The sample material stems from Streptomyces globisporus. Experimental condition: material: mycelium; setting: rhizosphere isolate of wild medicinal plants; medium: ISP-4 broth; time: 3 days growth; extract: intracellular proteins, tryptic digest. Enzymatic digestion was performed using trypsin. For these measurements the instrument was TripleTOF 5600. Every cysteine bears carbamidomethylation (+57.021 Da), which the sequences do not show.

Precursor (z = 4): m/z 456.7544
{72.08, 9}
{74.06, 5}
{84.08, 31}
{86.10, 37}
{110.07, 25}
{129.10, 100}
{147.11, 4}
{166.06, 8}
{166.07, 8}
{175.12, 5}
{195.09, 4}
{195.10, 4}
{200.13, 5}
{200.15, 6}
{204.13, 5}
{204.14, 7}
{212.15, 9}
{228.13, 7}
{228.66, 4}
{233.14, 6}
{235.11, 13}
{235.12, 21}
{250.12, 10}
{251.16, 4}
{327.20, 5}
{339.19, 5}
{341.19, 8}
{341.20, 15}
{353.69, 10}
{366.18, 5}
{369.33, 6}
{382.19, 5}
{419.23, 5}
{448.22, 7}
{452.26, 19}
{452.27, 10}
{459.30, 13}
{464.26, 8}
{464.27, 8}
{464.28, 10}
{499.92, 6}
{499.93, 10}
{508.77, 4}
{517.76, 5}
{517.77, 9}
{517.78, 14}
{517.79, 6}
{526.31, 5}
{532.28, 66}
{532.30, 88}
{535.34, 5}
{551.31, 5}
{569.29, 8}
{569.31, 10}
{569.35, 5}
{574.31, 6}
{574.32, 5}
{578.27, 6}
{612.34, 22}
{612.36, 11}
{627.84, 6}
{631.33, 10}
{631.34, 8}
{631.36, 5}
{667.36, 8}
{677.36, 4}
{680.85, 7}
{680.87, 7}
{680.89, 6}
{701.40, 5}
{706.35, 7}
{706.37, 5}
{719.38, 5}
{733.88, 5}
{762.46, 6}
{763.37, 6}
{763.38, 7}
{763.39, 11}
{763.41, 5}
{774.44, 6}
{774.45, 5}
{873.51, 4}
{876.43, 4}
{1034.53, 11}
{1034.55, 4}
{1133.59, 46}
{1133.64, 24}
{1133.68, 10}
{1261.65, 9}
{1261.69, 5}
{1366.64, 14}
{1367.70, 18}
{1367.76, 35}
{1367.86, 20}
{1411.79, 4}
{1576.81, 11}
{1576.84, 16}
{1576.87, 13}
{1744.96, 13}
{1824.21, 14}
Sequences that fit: {"TKPHVNIGTIGHIDHGK": 0.99}
Mods: none
Chemical formula: C80H130N26O23
Monoisotopic mass: 1822.9802 Da
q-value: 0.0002
Source protein: Elongation factor Tu (tuf, A0ABN8UYK9)
Measured neutral mass: 1822.988 Da
Residues whose order the peaks leave open: T1-K2, G8-I10, I13-D14
Peak assignments:
ion	m/z
y1²⁺	74.06
y2	204.13
y3	341.20
y5	569.31
y6	706.37
y6²⁺	353.69
y7	763.38
y7²⁺	382.19
y10	1034.55
y10²⁺	517.77
y11²⁺	574.32
y12	1261.65
y12²⁺	631.34
y13²⁺	680.87
y14³⁺	499.93
y15³⁺	532.28
b3	327.20
b4	464.27
b6	677.36
b6²⁺	339.19
b12³⁺	419.23
y10-H2O²⁺	508.77
y15-H2O	1576.84
b11-NH3²⁺	551.31
b14-NH3²⁺	733.88
prec-H2O⁴⁺	452.26
immonium V	72.08
immonium K-NH3	84.08
immonium L/I	86.10
immonium H	110.07